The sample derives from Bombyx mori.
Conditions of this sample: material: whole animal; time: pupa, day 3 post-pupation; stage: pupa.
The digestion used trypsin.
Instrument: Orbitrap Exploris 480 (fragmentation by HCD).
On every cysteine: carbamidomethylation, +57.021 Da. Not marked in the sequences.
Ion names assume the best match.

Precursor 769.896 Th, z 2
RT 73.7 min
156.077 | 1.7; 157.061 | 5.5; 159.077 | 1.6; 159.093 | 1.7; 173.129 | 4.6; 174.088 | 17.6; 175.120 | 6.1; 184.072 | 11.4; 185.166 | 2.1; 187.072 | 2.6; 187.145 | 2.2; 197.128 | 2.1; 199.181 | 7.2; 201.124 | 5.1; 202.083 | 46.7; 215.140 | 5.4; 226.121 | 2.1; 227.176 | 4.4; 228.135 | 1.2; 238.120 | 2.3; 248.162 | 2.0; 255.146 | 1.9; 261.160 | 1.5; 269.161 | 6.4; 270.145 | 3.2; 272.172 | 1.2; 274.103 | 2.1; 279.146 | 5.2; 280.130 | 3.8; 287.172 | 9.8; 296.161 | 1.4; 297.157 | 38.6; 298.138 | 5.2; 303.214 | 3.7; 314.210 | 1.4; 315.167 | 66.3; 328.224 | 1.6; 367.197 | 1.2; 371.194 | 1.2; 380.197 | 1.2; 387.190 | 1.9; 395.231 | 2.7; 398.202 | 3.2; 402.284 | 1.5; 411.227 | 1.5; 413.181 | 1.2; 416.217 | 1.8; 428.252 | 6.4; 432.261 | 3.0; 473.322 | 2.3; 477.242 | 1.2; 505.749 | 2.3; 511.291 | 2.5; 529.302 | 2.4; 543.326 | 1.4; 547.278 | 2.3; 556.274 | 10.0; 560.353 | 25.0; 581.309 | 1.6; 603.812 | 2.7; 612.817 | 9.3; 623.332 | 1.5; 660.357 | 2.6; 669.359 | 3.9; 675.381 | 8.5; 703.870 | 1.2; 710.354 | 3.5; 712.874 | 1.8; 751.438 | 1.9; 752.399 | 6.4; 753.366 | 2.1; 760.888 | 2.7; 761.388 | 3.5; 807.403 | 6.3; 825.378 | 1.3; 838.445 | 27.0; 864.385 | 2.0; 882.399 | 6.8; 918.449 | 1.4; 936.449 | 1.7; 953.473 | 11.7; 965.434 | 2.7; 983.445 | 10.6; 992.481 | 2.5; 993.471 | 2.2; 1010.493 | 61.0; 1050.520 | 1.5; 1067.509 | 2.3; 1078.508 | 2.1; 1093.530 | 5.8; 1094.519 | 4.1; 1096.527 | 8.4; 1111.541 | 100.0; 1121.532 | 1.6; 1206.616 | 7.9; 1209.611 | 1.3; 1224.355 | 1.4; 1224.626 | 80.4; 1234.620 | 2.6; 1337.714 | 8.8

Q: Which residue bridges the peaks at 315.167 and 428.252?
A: Observed difference: 113.085. Matching residue: leucine or isoleucine (L/I). Residue mass: 113.084.

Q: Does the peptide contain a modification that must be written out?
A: No, nothing to report.

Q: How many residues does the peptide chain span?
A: 14 residues long.

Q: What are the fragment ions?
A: y2 +RK 303.21; y3 +V 402.28; y4 +A 473.32; y5 +S 560.35; y6 +D 675.38; y7 +Y 838.45; y8 +D 953.47; y8²⁺ 477.24; y9 +G 1010.49; y9²⁺ 505.75; y10 +T 1111.54; y10²⁺ 556.27; y11 +L 1224.63; y11²⁺ 612.82; y12 +I 1337.71; y12²⁺ 669.36; y13²⁺ +S 712.87; b2 +NS 202.08; b3 +I 315.17; b4 +L 428.25; b5 +T 529.30; y5-NH3 543.33; y8-NH3 936.45; y9-H2O 992.48; y9-NH3 993.47; y10-H2O 1093.53; y10-NH3 1094.52; y11-H2O 1206.62; y11-H2O²⁺ 603.81; y12-H2O²⁺ 660.36; y13-H2O²⁺ 703.87; b2-H2O 184.07; b3-H2O 297.16; b3-NH3 298.14; b4-NH3 411.23; b5-H2O 511.29; a2 174.09; a3 287.17; p-H2O²⁺ 760.89; p-NH3²⁺ 761.39; TG internal 159.08; SI-CO internal 173.13; LT-CO internal 187.15; LT-H2O internal 197.13; IL-CO internal 199.18; SI internal 201.12; LT internal 215.14; IL internal 227.18; TGD internal 274.10; SIL internal 314.21; ILT internal 328.22; LTGD internal 387.19

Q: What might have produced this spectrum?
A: NSILTGDYDSAVRK
Confidence: firm

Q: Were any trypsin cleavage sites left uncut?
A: The sequence shows 1: after R13.